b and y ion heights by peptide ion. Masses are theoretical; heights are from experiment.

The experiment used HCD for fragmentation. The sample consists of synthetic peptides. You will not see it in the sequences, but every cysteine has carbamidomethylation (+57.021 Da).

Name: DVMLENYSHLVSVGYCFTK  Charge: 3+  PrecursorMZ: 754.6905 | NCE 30
147.113 ... 13 = y1; 215.103 ... 100 = b2; 248.160 ... 16 = y2; 346.143 ... 47 = b3; 395.229 ... 15 = y3; 459.227 ... 7 = b4; 555.260 ... 18 = y4; 587.302 ... 2 = y10^2;
655.832 ... 15 = y11^2; 699.348 ... 11 = y12^2; 718.323 ... 15 = y5; 775.344 ... 71 = y6; 780.879 ... 13 = y13^2; 837.901 ... 33 = y14^2; 874.413 ... 24 = y7; 902.422 ... 80 = y15^2;
958.964 ... 78 = y16^2; 961.445 ... 93 = y8; 1024.484 ... 78 = y17^2; 1060.513 ... 49 = y9; 1173.597 ... 29 = y10; 1202.551 ... 9 = b10; 1310.656 ... 11 = y11; 1397.688 ... 15 = y12

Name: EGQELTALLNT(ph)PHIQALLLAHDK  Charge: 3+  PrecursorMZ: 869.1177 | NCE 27
147.113 ... 3 = y1; 315.130 ... 11 = b3; 399.199 ... 5 = y3; 444.173 ... 12 = b4; 470.236 ... 3 = y4; 557.257 ... 13 = b5; 658.304 ... 8 = b6; 678.393 ... 27 = y12^2;
729.341 ... 5 = b7; 768.900 ... 6 = y13^2; 825.922 ... 25 = y14^2; 842.425 ... 8 = b8; 882.464 ... 46 = y15^2; 939.006 ... 42 = y16^2; 955.509 ... 4 = b9; 974.524 ... 62 = y17^2;
1025.048 ... 100 = y18^2; 1081.590 ... 31 = y19^2; 1146.112 ... 20 = y20^2; 1355.779 ... 11 = y12

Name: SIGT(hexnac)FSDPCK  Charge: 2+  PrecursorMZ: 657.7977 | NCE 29
147.113 ... 3 = y1; 201.123 ... 20 = b2; 258.145 ... 4 = b3; 307.143 ... 2 = y2; 404.196 ... 100 = y3; 519.223 ... 7 = y4; 606.255 ... 16 = y5; 753.324 ... 17 = y6;
911.399 ... 66 = b7; 1114.472 ... 5 = y8

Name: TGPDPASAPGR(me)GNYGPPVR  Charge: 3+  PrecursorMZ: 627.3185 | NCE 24
159.076 ... 2 = b2; 256.129 ... 2 = b3; 371.156 ... 19 = b4; 539.246 ... 2 = b6; 592.320 ... 10 = y11^2; 627.839 ... 8 = y12^2; 671.355 ... 12 = y13^2; 697.315 ... 1 = b8;
706.873 ... 7 = y14^2; 755.400 ... 100 = y15^2; 812.913 ... 10 = y16^2; 861.440 ... 8 = y17^2; 889.950 ... 2 = y18^2

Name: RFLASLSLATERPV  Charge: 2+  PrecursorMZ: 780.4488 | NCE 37
215.139 ... 85 = y2; 371.240 ... 31 = y3; 672.367 ... 8 = y6; 673.383 ... 100 = b12^2; 688.414 ... 8 = b6; 721.909 ... 15 = b13^2; 775.446 ... 23 = b7; 785.452 ... 8 = y7;
872.484 ... 23 = y8; 888.530 ... 23 = b8; 959.567 ... 23 = b9; 985.568 ... 15 = y9; 1060.615 ... 15 = b10; 1072.600 ... 23 = y10; 1143.637 ... 23 = y11; 1189.658 ... 31 = b11;
1256.721 ... 23 = y12; 1403.789 ... 23 = y13

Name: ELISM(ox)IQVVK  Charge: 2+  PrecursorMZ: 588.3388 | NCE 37
147.113 ... 55 = y1; 243.134 ... 100 = b2; 246.181 ... 43 = y2; 345.250 ... 42 = y3; 356.218 ... 3 = b3; 367.217 ... 2 = y6^2; 410.733 ... 4 = y7^2; 467.276 ... 1 = y8^2;
473.308 ... 35 = y4; 586.392 ... 48 = y5; 590.285 ... 3 = b5; 733.428 ... 17 = y6; 820.460 ... 80 = y7; 831.428 ... 1 = b7; 933.544 ... 18 = y8

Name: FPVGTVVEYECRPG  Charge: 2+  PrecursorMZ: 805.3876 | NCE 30
173.092 ... 7 = y2; 245.128 ... 63 = b2; 329.193 ... 5 = y3; 344.197 ... 22 = b3; 401.218 ... 15 = b4; 489.224 ... 21 = y4; 502.266 ... 10 = b5; 601.334 ... 11 = b6;
618.266 ... 13 = y5; 700.403 ... 5 = b7; 719.345 ... 6 = b12^2; 731.853 ... 40 = y13^2; 781.330 ... 34 = y6; 829.445 ... 4 = b8; 910.372 ... 50 = y7; 1009.441 ... 83 = y8;
1108.509 ... 36 = y9; 1121.551 ... 2 = b10; 1209.557 ... 22 = y10; 1266.578 ... 100 = y11; 1365.647 ... 40 = y12; 1462.699 ... 3 = y13

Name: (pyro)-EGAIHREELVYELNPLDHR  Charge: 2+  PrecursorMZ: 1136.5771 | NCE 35
175.119 ... 21 = y1; 312.178 ... 100 = y2; 427.205 ... 1 = y3; 490.241 ... 4 = b5; 509.259 ... 1 = b9^2; 637.342 ... 5 = y5; 646.342 ... 2 = b6; 704.846 ... 2 = b12^2;
751.385 ... 1 = y6; 775.385 ... 2 = b7; 864.469 ... 3 = y7; 904.427 ... 4 = b8; 993.511 ... 1 = y8; 1017.511 ... 2 = b9; 1116.580 ... 2 = b10; 1156.575 ... 3 = y9;
1255.643 ... 2 = y10; 1368.727 ... 1 = y11; 1408.686 ... 3 = b12; 1497.770 ... 2 = y12; 1626.812 ... 1 = y13; 1635.812 ... 3 = b14; 1960.976 ... 10 = b17